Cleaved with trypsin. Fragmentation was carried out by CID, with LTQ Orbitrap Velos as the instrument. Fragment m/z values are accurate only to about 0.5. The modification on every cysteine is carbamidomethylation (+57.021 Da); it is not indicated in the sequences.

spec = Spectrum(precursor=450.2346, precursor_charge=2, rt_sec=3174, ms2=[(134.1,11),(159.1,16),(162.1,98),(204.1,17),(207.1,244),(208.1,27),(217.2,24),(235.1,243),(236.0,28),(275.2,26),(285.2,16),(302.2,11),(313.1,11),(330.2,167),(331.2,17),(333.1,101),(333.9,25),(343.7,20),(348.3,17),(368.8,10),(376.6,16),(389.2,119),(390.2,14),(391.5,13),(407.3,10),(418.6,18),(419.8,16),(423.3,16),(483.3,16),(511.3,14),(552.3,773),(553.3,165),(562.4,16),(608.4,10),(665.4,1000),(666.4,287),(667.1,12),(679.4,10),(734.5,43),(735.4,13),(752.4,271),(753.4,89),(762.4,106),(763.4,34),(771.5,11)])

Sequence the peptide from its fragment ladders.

A neutral mass of 898.455 Da follows from the precursor at m/z 450.2346 with charge 2+.

The y series is read from the C-terminus and starts from water plus a proton (19.018):
y(n) 275.2: +256.2 = maybe K/Q + K/Q
y(n) 389.2: +114.0 = N
y(n) 552.3: +163.1 = Y
y(n) 665.4: +113.1 = L/I
y(n) 752.4: +87.0 = S
Subtracting the last y ion from MH+: 147.1 = F

Partial sequence: FSLYN(256.2 Da). L stands for leucine or isoleucine, which have the same mass.

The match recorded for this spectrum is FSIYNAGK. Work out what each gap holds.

AGK weighs 256.154, for the gap of 256.2.
The peptide's calculated mass is 898.455 Da.

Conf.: very high, 99%
Peak annotations: 665.4 y6 | 552.3 y5 | 666.4 y6 iso1 | 752.4 y7 | 207.1 a2 | 235.1 b2 | 330.2 b3-H2O | 553.3 y5 iso1 | 389.2 y4 | 333.1 y6²⁺ | 734.5 y7-H2O | 275.2 y3 | 217.2 b2-H2O | 390.2 y4 iso1